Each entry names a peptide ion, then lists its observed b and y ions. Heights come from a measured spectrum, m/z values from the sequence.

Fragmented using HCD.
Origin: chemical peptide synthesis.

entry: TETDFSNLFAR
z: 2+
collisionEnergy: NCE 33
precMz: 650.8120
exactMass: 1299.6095
peak_mz: [1070.526, 231.098, 854.452, 707.383, 969.479, 175.119, 393.224, 620.352, 246.156, 506.309, 447.172]
height: [100, 87, 81, 76, 49, 48, 23, 22, 17, 12, 6]
ion: ["y9", "b2", "y7", "y6", "y8", "y1", "y3", "y5", "y2", "y4", "b4"]

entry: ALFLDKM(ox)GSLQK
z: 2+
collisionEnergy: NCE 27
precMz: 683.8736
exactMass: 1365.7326
peak_mz: [591.813, 332.197, 922.466, 1035.550, 185.128, 1182.619, 147.113, 807.439, 518.279, 648.355, 560.308, 679.344, 1092.576, 532.309, 275.171, 1220.634, 445.281, 979.492, 388.255, 461.737, 892.460, 475.287, 490.250, 835.438, 546.792, 404.223]
height: [100, 50, 50, 36, 31, 27, 24, 23, 21, 19, 18, 13, 12, 11, 11, 11, 7, 6, 5, 5, 3, 3, 3, 3, 2, 2]
ion: ["y10^2", "b3", "y8", "y9", "b2", "y10", "y1", "y7", "y9^2", "y11^2", "b5", "y6", "b10", "y5", "y2", "b11", "b4", "b9", "y3", "y8^2", "b8", "y4", "b9^2", "b7", "b10^2", "y7^2"]

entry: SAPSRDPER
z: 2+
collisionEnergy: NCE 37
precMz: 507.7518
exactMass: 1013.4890
peak_mz: [401.214, 614.289, 175.119, 840.385, 159.076, 428.717, 499.262, 516.241]
height: [100, 85, 49, 14, 9, 9, 5, 3]
ion: ["y3", "b6", "y1", "b8", "b2", "y7^2", "b5", "y4"]

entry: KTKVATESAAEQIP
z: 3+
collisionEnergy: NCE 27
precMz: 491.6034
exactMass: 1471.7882
peak_mz: [116.071, 622.828, 558.798, 679.370, 494.277, 1116.589, 1244.648, 987.547, 458.759, 229.155, 916.510, 758.441, 528.350, 629.398, 457.313, 845.473, 230.150, 358.245, 423.240]
height: [100, 81, 33, 18, 16, 8, 8, 7, 5, 5, 5, 4, 3, 3, 2, 2, 1, 1, 1]
ion: ["y1", "b12^2", "b11^2", "b13^2", "b10^2", "b11", "b12", "b10", "b9^2", "y2", "b9", "b7", "b5", "b6", "b4", "b8", "b2", "b3", "b8^2"]

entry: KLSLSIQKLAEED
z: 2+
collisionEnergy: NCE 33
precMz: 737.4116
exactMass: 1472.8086
peak_mz: [770.477, 1232.637, 704.346, 242.186, 1032.521, 263.087, 642.419, 134.045, 1011.656, 670.893, 606.372, 1082.693, 898.572, 442.302, 832.405, 329.218, 529.334, 541.850, 1345.721, 945.489, 506.332, 392.130, 1145.605, 1211.736, 463.167, 576.251, 449.790]
height: [100, 72, 61, 60, 52, 46, 41, 40, 38, 37, 37, 34, 32, 32, 29, 28, 22, 21, 21, 20, 18, 18, 15, 15, 14, 12, 3]
ion: ["b7", "y11", "y6", "b2", "y9", "y2", "b6", "y1", "b9", "b12^2", "b11^2", "b10", "b8", "b4", "y7", "b3", "b5", "b10^2", "y12", "y8", "b9^2", "y3", "y10", "b11", "y4", "y5", "b8^2"]

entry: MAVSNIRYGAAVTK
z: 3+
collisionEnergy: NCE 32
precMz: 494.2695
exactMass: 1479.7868
peak_mz: [675.380, 639.862, 590.328, 248.160, 203.085, 147.113, 546.812, 347.229, 1179.648, 709.388, 418.266, 302.153, 489.790, 865.489, 546.325, 433.248, 617.324]
height: [100, 89, 54, 42, 31, 26, 6, 6, 5, 4, 3, 3, 3, 3, 2, 1, 1]
ion: ["y13^2", "y12^2", "y11^2", "y2", "b2", "y1", "y10^2", "y3", "y11", "y7", "y4", "b3", "y9^2", "y8", "y6", "y8^2", "b12^2"]

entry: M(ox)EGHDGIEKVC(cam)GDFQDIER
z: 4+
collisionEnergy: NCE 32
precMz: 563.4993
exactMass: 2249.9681
peak_mz: [532.273, 417.246, 722.795, 660.331, 304.162, 175.119, 796.329, 885.341, 807.400, 756.298, 482.199, 586.193, 556.756, 471.166, 748.346, 277.085, 1139.479, 917.872, 443.174, 979.448, 404.203, 209.126, 665.282, 636.771, 922.427, 974.414, 330.669, 1013.436, 890.912, 293.600, 683.825, 658.971, 322.111, 1238.547, 1112.504, 236.086, 833.399, 507.221, 619.777, 266.640, 499.233]
height: [100, 40, 36, 31, 27, 20, 7, 6, 6, 6, 5, 4, 4, 4, 3, 3, 3, 3, 3, 3, 2, 2, 2, 2, 2, 2, 2, 2, 2, 2, 2, 1, 1, 1, 1, 1, 1, 1, 1, 1, 1]
ion: ["y4", "y3", "b13^2", "y5", "y2", "y1", "b14^2", "b8", "y6", "b7", "b13^3", "b5", "b10^2", "b4", "y12^2", "b2", "y9", "b16^2", "b8^2", "y8", "y6^2", "y3^2", "b12^2", "b11^2", "y7", "b17^2", "y5^2", "b9", "y15^2", "b5^2", "y11^2", "y17^3", "b6^2", "y10", "b10", "b4^2", "y14^2", "b9^2", "y10^2", "y4^2", "y12^3"]

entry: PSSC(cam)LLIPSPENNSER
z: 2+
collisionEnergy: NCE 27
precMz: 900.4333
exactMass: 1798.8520
peak_mz: [1029.460, 658.323, 771.407, 1142.544, 545.239, 1255.628, 432.155, 845.375, 932.407, 1368.712, 619.279, 272.124, 868.460, 175.119, 1528.742, 955.492, 185.092, 1615.774, 391.194, 505.237, 1702.807]
height: [100, 28, 22, 17, 9, 8, 4, 3, 2, 2, 1, 1, 1, 1, 1, 1, 1, 1, 1, 1, 1]
ion: ["y9", "b6", "b7", "y10", "b5", "y11", "b4", "y7", "y8", "y12", "y5", "b3", "b8", "y1", "y13", "b9", "b2", "y14", "y3", "y4", "y15"]

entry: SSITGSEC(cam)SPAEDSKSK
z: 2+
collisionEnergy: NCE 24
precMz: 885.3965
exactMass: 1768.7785
peak_mz: [741.822, 861.431, 1381.590, 798.365, 948.463, 1108.494, 449.272, 1237.536, 389.203, 564.299, 234.145, 691.299, 1482.638, 1324.568, 1321.521]
height: [100, 70, 61, 50, 49, 48, 37, 33, 29, 25, 23, 23, 21, 21, 15]
ion: ["y14^2", "y8", "y13", "y15^2", "y9", "y10", "y4", "y11", "b4", "y5", "y2", "y13^2", "y14", "y12", "b13"]

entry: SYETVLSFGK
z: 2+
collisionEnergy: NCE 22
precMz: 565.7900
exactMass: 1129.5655
peak_mz: [880.477, 251.103, 751.435, 551.319, 438.235, 380.145, 650.387, 481.193, 351.203, 580.261, 522.274, 204.134, 440.742, 693.345, 780.377, 147.113, 1043.541, 325.697, 984.467, 927.446]
height: [100, 81, 56, 44, 29, 25, 21, 10, 9, 8, 8, 7, 5, 4, 2, 1, 1, 1, 1, 1]
ion: ["y8", "b2", "y7", "y5", "y4", "b3", "y6", "b4", "y3", "b5", "y9^2", "y2", "y8^2", "b6", "b7", "y1", "y9", "y6^2", "b9", "b8"]

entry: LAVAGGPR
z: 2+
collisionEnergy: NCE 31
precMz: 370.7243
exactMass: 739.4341
peak_mz: [457.252, 556.320, 386.215, 185.128, 627.357, 175.119, 284.197, 329.193, 278.664, 272.172, 355.234]
height: [100, 91, 56, 55, 43, 9, 8, 5, 3, 2, 1]
ion: ["y5", "y6", "y4", "b2", "y7", "y1", "b3", "y3", "y6^2", "y2", "b4"]